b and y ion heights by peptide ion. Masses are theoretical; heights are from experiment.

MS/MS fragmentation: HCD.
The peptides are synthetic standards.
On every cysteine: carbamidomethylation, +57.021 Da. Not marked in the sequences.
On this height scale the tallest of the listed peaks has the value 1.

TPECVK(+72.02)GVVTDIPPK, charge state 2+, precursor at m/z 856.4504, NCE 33
[147.113, 0.933] = y1, [244.166, 0.403] = y2, [341.218, 0.341] = y3, [454.302, 0.664] = y4, [569.329, 0.813] = y5, [769.445, 1.000] = y7,
[787.365, 0.288] = b6, [868.514, 0.590] = y8, [925.535, 0.272] = y9

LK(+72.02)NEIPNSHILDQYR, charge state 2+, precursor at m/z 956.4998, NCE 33
[175.119, 0.202] = y1, [314.207, 0.230] = b2, [338.182, 0.037] = y2, [428.250, 0.135] = b3, [466.241, 0.175] = y3, [557.293, 0.225] = b4,
[621.815, 0.101] = y10^2+, [670.377, 0.035] = b5, [694.352, 0.050] = y5, [807.436, 0.041] = y6, [944.495, 0.042] = y7, [1031.527, 0.053] = y8,
[1145.570, 0.052] = y9, [1242.623, 1.000] = y10, [1355.707, 0.088] = y11, [1484.749, 0.031] = y12, [1598.792, 0.067] = y13

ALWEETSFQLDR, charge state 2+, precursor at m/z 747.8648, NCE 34
[175.119, 0.364] = y1, [185.128, 0.116] = b2, [290.146, 0.103] = y2, [371.208, 0.101] = b3, [383.198, 0.009] = y6^2+, [403.230, 0.122] = y3,
[500.250, 0.076] = b4, [531.289, 0.164] = y4, [629.293, 0.019] = b5, [678.357, 0.227] = y5, [765.389, 0.393] = y6, [866.437, 0.678] = y7,
[995.479, 0.926] = y8, [1124.522, 1.000] = y9, [1310.601, 0.357] = y10

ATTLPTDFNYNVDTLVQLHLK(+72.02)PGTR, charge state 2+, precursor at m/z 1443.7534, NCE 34
[175.119, 0.209] = y1, [430.241, 1.000] = y4, [630.357, 0.362] = y5, [880.500, 0.339] = y7, [993.584, 0.179] = y8, [1121.643, 0.279] = y9,
[1220.711, 0.201] = y10, [1333.795, 0.110] = y11, [1434.843, 0.227] = y12, [1549.870, 0.258] = y13

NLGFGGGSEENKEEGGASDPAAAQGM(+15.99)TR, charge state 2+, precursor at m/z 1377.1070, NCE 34
[175.119, 0.843] = y1, [228.134, 0.696] = b2, [276.167, 0.218] = y2, [285.156, 1.000] = b3, [432.224, 0.314] = b4, [489.246, 0.769] = b5

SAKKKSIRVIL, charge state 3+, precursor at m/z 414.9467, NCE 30
[132.102, 0.560] = y1, [159.076, 0.210] = b2, [245.186, 0.050] = y2, [272.184, 0.400] = b5^2+, [287.171, 0.030] = b3, [315.700, 0.050] = b6^2+,
[372.242, 0.020] = b7^2+, [414.787, 0.080] = y7^2+, [450.293, 0.310] = b8^2+, [478.834, 0.240] = y8^2+, [499.827, 0.390] = b9^2+, [542.882, 1.000] = y9^2+,
[556.369, 0.920] = b10^2+, [578.400, 0.330] = y10^2+, [613.440, 0.180] = y5, [630.393, 0.010] = b6, [700.472, 0.470] = y6, [828.567, 0.180] = y7,
[956.661, 0.070] = y8, [998.647, 0.010] = b9

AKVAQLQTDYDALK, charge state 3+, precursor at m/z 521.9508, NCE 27
[147.113, 0.080] = y1, [200.139, 0.200] = b2, [249.655, 0.070] = b5^2+, [260.197, 0.040] = y2, [299.208, 0.090] = b3, [306.197, 0.120] = b6^2+,
[331.234, 0.080] = y3, [370.245, 0.070] = b4, [413.203, 0.060] = y7^2+, [420.751, 0.030] = b8^2+, [446.261, 0.120] = y4, [477.232, 0.030] = y8^2+,
[498.303, 0.390] = b5, [533.774, 0.020] = y9^2+, [597.804, 0.020] = y10^2+, [609.324, 0.280] = y5, [611.388, 0.270] = b6, [682.856, 0.020] = y12^2+,
[724.351, 0.350] = y6, [739.446, 0.080] = b7, [746.904, 0.030] = y13^2+, [825.399, 1.000] = y7, [953.457, 0.130] = y8, [1066.542, 0.040] = y9

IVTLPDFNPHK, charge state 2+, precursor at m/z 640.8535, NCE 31
[147.113, 0.040] = y1, [213.160, 0.290] = b2, [284.172, 0.010] = y2, [314.207, 0.310] = b3, [381.224, 0.190] = y3, [427.711, 0.230] = y7^2+,
[484.253, 0.040] = y8^2+, [495.267, 0.030] = y4, [642.336, 0.130] = y5, [757.363, 0.030] = y6, [854.416, 1.000] = y7, [967.500, 0.110] = y8,
[1068.547, 0.390] = y9, [1167.616, 0.020] = y10

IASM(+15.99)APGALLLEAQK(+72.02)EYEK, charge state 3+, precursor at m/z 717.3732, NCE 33
[147.113, 0.704] = y1, [185.128, 0.359] = b2, [276.155, 0.144] = y2, [439.219, 0.214] = y3, [490.233, 0.112] = b5, [568.261, 0.284] = y4,
[715.344, 0.411] = b8, [828.428, 0.578] = b9, [830.943, 0.106] = y14^2+, [939.979, 1.000] = y16^2+, [941.512, 0.354] = b10, [967.473, 0.429] = y7,
[1096.516, 0.410] = y8, [1209.600, 0.179] = y9

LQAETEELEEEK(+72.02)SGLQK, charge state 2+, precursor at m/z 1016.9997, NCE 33
[147.113, 0.164] = y1, [242.150, 1.000] = b2, [275.171, 0.119] = y2, [313.187, 0.480] = b3, [442.230, 0.142] = b4, [445.277, 0.303] = y4,
[532.309, 0.576] = y5, [732.425, 0.343] = y6, [861.468, 0.316] = y7, [990.510, 0.289] = y8, [1119.553, 0.703] = y9, [1232.637, 0.426] = y10,
[1361.679, 0.434] = y11, [1490.722, 0.254] = y12, [1591.770, 0.441] = y13, [1720.812, 0.158] = y14, [1791.849, 0.246] = y15

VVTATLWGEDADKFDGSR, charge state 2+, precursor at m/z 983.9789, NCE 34
[175.119, 0.106] = y1, [199.144, 0.188] = b2, [300.192, 0.130] = b3, [319.172, 0.557] = y3, [371.229, 0.076] = b4, [434.199, 0.046] = y4,
[472.277, 0.075] = b5, [581.268, 0.077] = y5, [585.361, 0.026] = b6, [598.763, 0.046] = y11^2+, [691.802, 0.136] = y12^2+, [709.363, 0.371] = y6,
[748.344, 0.068] = y13^2+, [798.868, 0.064] = y14^2+, [824.390, 0.065] = y7, [828.461, 0.077] = b8, [834.387, 0.045] = y15^2+, [884.910, 0.082] = y16^2+,
[895.427, 0.254] = y8, [934.445, 0.016] = y17^2+, [1010.454, 0.172] = y9, [1139.496, 0.122] = y10, [1196.518, 1.000] = y11, [1382.597, 0.882] = y12,
[1495.681, 0.248] = y13, [1596.729, 0.170] = y14, [1667.766, 0.060] = y15, [1768.814, 0.079] = y16

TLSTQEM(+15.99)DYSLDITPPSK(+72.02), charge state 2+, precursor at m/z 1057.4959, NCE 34
[215.139, 0.084] = b2, [219.134, 0.050] = y1, [302.171, 0.172] = b3, [500.271, 0.408] = y4, [531.277, 0.346] = b5, [601.319, 0.112] = y5,
[660.320, 1.000] = b6, [714.403, 0.082] = y6, [829.430, 0.293] = y7